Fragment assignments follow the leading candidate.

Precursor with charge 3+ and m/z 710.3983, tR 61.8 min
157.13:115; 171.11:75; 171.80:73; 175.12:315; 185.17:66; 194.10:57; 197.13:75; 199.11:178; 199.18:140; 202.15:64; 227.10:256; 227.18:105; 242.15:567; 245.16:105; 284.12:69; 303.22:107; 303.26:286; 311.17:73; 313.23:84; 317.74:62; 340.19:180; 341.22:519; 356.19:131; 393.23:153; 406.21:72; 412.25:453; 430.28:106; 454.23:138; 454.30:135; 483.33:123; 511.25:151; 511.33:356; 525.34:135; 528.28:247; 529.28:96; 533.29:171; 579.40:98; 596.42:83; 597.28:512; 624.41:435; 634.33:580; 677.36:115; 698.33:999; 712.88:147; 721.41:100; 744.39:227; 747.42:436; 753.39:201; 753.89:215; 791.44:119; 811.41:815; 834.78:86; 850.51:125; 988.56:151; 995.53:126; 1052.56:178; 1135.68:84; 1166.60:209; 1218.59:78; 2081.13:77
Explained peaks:
b2+ 171.11
y1+ 175.12
int PE-CO 199.11
int PE 227.10
int GK(prop) 242.15
int IPE 340.19
int VGK(prop) 341.22
int NGK(prop) 356.19
y3+ 393.23
y7++ 406.21
b4+ 412.25
int PELN 454.23
int GK(prop)VI 454.30
a5+ 483.33
int PELNG 511.25
b5+ 511.33
y5-CH4SO+ 533.29
a6+ 596.42
y5+ 597.28
b6+ 624.41
y6-CH4SO+ 634.33
y6+ 698.33
y13-H2O++ 744.39
y7-CH4SO+ 747.42
y13++ 753.39
y13++ isotope 753.89
y7+ 811.41
b8+ 850.51
y9-CH4SO+ 988.56
y8+ 995.53
y9+ 1052.56
y10+ 1166.60
Proposed peptide: AVGK(prop)VIPELNGK(prop)LTGM(ox)AFR - 0.90
Calculated mass: 2128.1714 Da
Mass error: +0.8 ppm
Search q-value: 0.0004
Measured neutral mass: 2128.173 Da

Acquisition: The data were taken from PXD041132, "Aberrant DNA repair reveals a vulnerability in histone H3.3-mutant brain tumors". The sample is from Homo sapiens. Conditions of this sample: run type: blank. Proteolytic enzyme: trypsin. Mass spectrometer Q Exactive HF, fragmentation HCD.